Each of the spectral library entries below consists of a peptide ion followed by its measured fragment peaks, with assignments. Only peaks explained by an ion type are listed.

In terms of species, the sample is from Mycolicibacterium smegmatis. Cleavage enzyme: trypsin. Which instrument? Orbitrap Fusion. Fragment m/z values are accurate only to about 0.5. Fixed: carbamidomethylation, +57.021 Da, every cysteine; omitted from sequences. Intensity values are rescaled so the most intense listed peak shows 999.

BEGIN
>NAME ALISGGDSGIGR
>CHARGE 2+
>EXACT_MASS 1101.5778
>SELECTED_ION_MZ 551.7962
m/z (Th);RelativeIntensity;Annotation
157.12;600;a2 or y1-18
175.16;85;y1
185.18;771;b2
298.25;62;b3
385.34;55;b4
489.38;329;y5
718.41;412;y8
805.41;999;y9
806.51;313;y9 isotope
918.63;393;y10
919.50;77;y10 isotope
END
Posterior probability: 0.99